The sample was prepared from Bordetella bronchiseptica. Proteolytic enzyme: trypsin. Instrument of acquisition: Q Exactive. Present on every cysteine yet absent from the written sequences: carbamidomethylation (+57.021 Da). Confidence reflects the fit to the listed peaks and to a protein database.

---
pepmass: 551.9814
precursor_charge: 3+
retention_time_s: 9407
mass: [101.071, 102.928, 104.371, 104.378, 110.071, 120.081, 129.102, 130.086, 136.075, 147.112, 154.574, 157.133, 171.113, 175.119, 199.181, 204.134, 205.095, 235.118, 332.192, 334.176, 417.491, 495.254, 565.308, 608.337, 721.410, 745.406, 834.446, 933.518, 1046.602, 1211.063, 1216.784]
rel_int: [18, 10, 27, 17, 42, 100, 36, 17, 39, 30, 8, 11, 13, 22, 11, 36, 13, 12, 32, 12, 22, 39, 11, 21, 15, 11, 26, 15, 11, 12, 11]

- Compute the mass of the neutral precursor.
  In daltons, 1652.922, from (m/z − 1.00728) × 3.

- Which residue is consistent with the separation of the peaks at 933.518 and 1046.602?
  Gap 113.084: leucine or isoleucine (L/I), residue mass 113.084.

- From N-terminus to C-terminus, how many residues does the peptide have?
  Length: 17 residues.

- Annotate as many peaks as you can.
  147.112 [y1+ +K]; 204.134 [y2+ +G]; 332.192 [y4+ +GA]; 495.254 [y5+ +Y]; 608.337 [y6+ +L]; 171.113 [b2+ +LG]; 565.308 [b6+]; 834.446 [b9+ +PTA]; 933.518 [b10+ +V]; 1046.602 [b11+ +L]; 129.102 [y1-H2O+]; 130.086 [y1-NH3+]; 334.176 [int. LYG]; 110.071 [immonium H]; 136.075 [immonium Y]

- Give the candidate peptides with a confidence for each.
  LGIHGSPTAVLLYGAGK (99%)

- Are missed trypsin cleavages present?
  Zero missed sites.

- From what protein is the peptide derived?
  Acyl-CoA dehydrogenase N-terminal domain protein (L490_3309, A0ABR4R9K2), residues 256 to 272.